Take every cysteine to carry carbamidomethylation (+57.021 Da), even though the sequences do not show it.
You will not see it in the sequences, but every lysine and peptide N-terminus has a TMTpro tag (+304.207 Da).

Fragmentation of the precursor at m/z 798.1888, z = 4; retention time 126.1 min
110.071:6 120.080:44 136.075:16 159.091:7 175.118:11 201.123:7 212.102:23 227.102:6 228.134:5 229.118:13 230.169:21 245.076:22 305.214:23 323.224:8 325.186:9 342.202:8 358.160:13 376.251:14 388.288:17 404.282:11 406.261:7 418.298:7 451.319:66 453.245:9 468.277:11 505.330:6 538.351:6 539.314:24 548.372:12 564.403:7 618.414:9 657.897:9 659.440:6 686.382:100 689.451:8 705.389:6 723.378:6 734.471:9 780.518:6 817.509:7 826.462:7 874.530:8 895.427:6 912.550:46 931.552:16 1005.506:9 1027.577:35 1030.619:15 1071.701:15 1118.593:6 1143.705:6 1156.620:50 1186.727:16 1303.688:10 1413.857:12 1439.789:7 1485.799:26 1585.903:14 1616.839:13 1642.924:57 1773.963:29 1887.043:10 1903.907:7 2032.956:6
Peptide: AYFILDEFLMGGDVQDTSKK
Assignment confidence: 0.99
Lower-ranked matches: none found
Chemical formula: C127[13C]21H232N26[15N]6O42S; Intensity explained: 64%; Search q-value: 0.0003; Taxon: Mus musculus
Fragment assignments:
110.071 6 ?
120.080 44 immonium F
136.075 16 immonium Y
159.091 7 ?
175.118 11 ?
201.123 7 internal LD-CO
212.102 23 ?
227.102 6 ?
228.134 5 internal VQ
229.118 13 internal LD
230.169 21 ?
245.076 22 internal DE
305.214 23 cleaved tag
323.224 8 ?
325.186 9 ?
342.202 8 internal ILD
358.160 13 internal LDE
376.251 14 b1
388.288 17 ?
404.282 11 ?
406.261 7 ?
418.298 7 ?
451.319 66 y1
453.245 9 ?
468.277 11 ?
505.330 6 ?
538.351 6 ?
539.314 24 b2
548.372 12 ?
564.403 7 ?
618.414 9 ?
657.897 9 y6^2+
659.440 6 ?
686.382 100 b3
689.451 8 ?
705.389 6 ?
723.378 6 ?
734.471 9 ?
780.518 6 ?
817.509 7 ?
826.462 7 ?
874.530 8 ?
895.427 6 ?
912.550 46 b5
931.552 16 ?
1005.506 9 ?
1027.577 35 b6
1030.619 15 ?
1071.701 15 y4
1118.593 6 ?
1143.705 6 ?
1156.620 50 b7
1186.727 16 y5
1303.688 10 b8
1413.857 12 y7
1439.789 7 ?
1485.799 26 ?
1585.903 14 y9
1616.839 13 ?
1642.924 57 y10
1773.963 29 y11
1887.043 10 y12
1903.907 7 ?
2032.956 6 ?

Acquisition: Species: Mus musculus. Digested with trypsin. Mass spectrometer: Orbitrap Fusion Lumos.